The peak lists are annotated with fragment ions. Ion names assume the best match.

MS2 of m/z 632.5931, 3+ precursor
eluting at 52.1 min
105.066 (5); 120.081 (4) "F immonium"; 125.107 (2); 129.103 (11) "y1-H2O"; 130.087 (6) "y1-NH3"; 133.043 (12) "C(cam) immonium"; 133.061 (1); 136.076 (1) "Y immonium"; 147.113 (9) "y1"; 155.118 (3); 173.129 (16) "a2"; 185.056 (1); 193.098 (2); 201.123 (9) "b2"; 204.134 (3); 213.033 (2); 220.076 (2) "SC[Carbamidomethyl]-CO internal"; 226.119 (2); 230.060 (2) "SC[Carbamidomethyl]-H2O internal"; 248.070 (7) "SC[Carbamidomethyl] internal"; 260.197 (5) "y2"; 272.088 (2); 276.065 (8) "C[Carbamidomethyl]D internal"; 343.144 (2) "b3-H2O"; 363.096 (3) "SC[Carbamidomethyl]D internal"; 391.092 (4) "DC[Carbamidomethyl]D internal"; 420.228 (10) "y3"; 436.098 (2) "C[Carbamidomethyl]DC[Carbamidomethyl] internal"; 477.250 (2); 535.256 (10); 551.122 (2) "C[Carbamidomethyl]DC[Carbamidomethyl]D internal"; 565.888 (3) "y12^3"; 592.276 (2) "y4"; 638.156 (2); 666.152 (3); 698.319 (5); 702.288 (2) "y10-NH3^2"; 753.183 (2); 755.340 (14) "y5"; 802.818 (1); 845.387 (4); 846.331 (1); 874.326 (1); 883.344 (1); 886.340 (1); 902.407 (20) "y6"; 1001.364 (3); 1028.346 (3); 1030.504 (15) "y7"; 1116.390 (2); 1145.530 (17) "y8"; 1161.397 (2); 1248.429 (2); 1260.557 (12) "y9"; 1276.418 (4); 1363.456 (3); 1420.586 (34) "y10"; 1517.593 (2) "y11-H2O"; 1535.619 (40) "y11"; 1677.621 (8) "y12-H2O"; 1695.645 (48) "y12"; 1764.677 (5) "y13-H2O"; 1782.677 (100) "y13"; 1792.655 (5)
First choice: LSC[Carbamidomethyl]DC[Carbamidomethyl]DDKFYD[Carbamidomethyl]C[Carbamidomethyl]LK
Reliability: about even, 40%
Also possible: LSC[Carbamidomethyl]DC[Carbamidomethyl]DDK[Carbamidomethyl]FYDC[Carbamidomethyl]LK (less likely, 30%)
The fragments leave the site open.
Precursor neutral mass: 1894.757 Da

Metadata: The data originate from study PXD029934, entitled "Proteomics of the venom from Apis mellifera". The analysed material came from Apis mellifera. Recorded for this sample: material: crude venom. The digest was prepared with trypsin. MS instrument: Q Exactive HF-X.